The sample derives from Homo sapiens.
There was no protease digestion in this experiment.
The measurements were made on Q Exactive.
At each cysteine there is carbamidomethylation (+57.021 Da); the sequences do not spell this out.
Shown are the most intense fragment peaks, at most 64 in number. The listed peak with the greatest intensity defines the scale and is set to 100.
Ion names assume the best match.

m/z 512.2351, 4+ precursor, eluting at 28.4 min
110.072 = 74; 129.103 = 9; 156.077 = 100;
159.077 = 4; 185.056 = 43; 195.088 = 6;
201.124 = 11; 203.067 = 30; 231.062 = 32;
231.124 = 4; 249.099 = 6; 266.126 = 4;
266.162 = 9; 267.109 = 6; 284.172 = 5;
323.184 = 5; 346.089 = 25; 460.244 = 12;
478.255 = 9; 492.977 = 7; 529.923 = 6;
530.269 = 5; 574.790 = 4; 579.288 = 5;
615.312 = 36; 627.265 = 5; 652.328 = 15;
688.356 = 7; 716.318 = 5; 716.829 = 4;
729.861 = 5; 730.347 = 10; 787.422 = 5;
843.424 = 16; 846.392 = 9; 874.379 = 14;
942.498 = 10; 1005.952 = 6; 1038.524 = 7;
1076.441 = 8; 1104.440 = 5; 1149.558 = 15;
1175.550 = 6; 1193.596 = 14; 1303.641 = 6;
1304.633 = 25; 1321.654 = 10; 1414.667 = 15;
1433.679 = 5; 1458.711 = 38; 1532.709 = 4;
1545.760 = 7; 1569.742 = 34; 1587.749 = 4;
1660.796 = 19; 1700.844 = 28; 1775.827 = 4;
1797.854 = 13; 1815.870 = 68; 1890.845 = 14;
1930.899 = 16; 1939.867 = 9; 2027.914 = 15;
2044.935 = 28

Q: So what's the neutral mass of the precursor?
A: 2044.911 Da, calculated as (m/z − 1.00728) × 4.

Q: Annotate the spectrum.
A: 156.077 (y1+), 284.172 (y2+), 478.255 (y4+), 615.312 (y5+), 730.347 (y6+), 843.424 (y7+), 942.498 (y8+), 1193.596 (y11+), 1321.654 (y12+), 1458.711 (y13+), 729.861 (y13++), 1587.749 (y14+), 529.923 (y14+++), 1700.844 (y15+), 1815.870 (y16+), 1930.899 (y17+), 231.062 (b2+), 346.089 (b3+), 1104.440 (b10+), 716.318 (b13++), 1890.845 (b17+), 266.162 (y2-H2O+), 460.244 (y4-H2O+), 1303.641 (y12-H2O+), 1304.633 (y12-NH3+), 652.328 (y12-H2O++), 1569.742 (y14-H2O+), 1797.854 (y16-H2O+), 203.067 (a2+), 1076.441 (a10+), 195.088 (int GH), 249.099 (int EH-H2O), 266.126 (int HQ), 267.109 (int EH), 323.184 (int GHK), 110.072 (imm(H))

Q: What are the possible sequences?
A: DDDLEHQGGHVLDHGHKH - secure, 99%

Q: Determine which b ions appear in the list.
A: b2, b3, b10, b13 and b17.

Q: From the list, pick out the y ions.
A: y1, y2, y4, y5, y6, y7, y8, y11, y12, y13, y14, y15, y16 and y17.

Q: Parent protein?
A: Kininogen-1 (KNG1, P01042), residues 480 to 497.